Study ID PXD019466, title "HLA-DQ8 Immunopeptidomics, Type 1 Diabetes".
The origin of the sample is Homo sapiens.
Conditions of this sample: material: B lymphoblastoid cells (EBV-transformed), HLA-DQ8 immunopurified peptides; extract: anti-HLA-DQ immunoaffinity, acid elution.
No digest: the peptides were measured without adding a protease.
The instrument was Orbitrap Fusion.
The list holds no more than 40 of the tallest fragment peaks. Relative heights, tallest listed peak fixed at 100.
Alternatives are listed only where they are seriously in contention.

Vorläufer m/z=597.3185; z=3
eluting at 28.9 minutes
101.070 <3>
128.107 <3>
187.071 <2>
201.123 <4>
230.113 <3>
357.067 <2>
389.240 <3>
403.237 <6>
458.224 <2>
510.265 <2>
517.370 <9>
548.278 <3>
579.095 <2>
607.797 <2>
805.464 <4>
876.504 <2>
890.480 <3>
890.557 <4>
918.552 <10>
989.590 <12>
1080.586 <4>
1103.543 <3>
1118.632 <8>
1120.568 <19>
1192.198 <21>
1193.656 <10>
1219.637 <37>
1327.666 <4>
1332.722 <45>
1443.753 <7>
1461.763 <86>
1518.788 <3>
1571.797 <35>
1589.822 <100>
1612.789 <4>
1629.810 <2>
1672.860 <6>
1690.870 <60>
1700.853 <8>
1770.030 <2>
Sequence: VTQEIVTERSVSSRQA
Confidence in the match: confident
Calculated mass: 1788.9330 Da | Mass error: +0.4 ppm | Intensity explained: 70% | Order taken from the database: R9-V11, S12-A16
Assigned peaks: 101.07: immonium Q, 201.12: b2, 230.11: int. TQ, 458.22: b4, 510.27: y9++, 548.28: y5, 890.48: y8, 1103.54: y10-NH3, 1120.57: y10, 1219.64: y11, 1332.72: y12, 1443.75: y13-H2O, 1461.76: y13, 1589.82: y14, 1672.86: y15-H2O, 1690.87: y15